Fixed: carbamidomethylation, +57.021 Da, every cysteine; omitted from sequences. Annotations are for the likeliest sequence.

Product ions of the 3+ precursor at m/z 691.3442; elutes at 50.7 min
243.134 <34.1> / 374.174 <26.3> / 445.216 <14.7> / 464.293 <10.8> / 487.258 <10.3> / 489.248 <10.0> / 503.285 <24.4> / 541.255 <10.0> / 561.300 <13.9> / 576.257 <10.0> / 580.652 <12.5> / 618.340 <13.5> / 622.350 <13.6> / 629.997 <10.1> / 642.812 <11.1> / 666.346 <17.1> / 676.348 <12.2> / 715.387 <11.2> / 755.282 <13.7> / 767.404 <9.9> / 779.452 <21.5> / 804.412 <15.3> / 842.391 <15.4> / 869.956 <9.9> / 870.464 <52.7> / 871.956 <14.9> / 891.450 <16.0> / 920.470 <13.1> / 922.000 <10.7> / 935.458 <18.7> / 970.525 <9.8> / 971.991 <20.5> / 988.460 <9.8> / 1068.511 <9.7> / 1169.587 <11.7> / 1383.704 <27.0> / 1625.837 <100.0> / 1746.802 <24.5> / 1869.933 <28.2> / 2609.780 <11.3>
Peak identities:
y(5) 503.285
y(6) +Y 666.346
y(7) +L 779.452
y(10) +FNE 1169.587
y(11)++ +D 642.812
y(12) +V 1383.704
y(14) +EL 1625.837
y(15)++ +I 869.956
y(16) +M 1869.933
y(16)++ 935.458
b(5) 576.257
y(8)-NH3 891.450
y(14)-H2O++ 804.412
internal IE 243.134
internal MIE 374.174
internal MIEL 487.258
Peptide matches: {"MAMIELVDFNELYNGGKK": "99%"}
Chemical formula: C92H146N22O28S2 | Calculated mass: 2071.0118 Da | Error: -0.5 ppm | Share of listed intensity explained: 52% | Cleavages seen: 10 of 17 | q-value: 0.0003 | Cleavage: one end was not made by the enzyme | Order not shown by the fragments: M1-A2, F9-E11, N14-K18

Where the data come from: The sample material stems from Flavobacterium johnsoniae. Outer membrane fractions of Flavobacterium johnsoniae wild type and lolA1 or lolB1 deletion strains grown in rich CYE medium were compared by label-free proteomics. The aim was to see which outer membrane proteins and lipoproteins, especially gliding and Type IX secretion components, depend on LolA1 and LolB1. Proteins were subjected to digestion with trypsin. Spectrometer: timsTOF Pro.